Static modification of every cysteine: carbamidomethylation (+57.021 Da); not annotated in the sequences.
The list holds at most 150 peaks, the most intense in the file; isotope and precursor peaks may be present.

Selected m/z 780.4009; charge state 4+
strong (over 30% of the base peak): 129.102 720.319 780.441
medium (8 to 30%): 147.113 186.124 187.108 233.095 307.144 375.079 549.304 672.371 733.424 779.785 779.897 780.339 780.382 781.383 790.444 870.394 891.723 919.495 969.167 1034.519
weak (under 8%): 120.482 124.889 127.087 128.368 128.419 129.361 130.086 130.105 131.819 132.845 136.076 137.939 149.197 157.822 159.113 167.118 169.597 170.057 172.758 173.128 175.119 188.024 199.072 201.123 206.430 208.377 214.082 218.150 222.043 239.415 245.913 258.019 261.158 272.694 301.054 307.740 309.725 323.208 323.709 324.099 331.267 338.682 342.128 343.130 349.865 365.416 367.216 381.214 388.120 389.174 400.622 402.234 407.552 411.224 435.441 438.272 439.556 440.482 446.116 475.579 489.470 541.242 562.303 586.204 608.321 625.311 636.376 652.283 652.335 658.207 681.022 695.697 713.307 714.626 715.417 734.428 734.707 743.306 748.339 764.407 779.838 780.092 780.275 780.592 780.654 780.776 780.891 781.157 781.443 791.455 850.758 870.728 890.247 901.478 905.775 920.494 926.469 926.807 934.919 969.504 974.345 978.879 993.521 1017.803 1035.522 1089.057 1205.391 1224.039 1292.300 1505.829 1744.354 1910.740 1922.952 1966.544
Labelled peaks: 147.113 [y1] | 411.224 [y3] | 636.376 [y5] | 733.424 [y6] | 367.216 [y6++] | 790.444 [y7] | 919.495 [y8] | 1034.519 [y9] | 1089.057 [y19++] | 695.697 [b18+++] | 129.102 [y1-H2O] | 130.086 [y1-NH3] | 261.158 [y4-H2O++] | 715.417 [y6-H2O] | 901.478 [y8-H2O] | 438.272 [b4-H2O] | 187.108 [a2] | 136.076 [Y immonium] | 130.105 [y1-H2O isotope] | 734.428 [y6 isotope] | 791.455 [y7 isotope] | 920.494 [y8 isotope] | 1035.522 [y9 isotope]
First choice: N(deam)VKLNEDKPKETKSEETLDEGPPKYTK (0.65); alternatively NVKLN(deam)EDKPKETKSEETLDEGPPKYTK (0.25)
Protein: Peptidyl-prolyl cis-trans isomerase FKBP3 (FKBP3, Q00688)
Residues: 87-113
Protein's organism: Homo sapiens
Measured neutral mass: 3117.574 Da

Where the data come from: Species: Homo sapiens. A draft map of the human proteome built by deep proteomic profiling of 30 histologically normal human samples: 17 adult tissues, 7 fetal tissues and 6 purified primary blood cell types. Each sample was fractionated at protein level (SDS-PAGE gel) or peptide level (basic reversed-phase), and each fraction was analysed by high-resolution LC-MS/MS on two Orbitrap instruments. Conditions of this sample: clinical group: histologically normal; time: fetal; material: ovary; extract: basic reversed-phase peptide fractionation; method: basic reversed-phase fractionation, LTQ Orbitrap Elite; fraction: 11. The digesting enzyme was trypsin. The fragmentation method was HCD.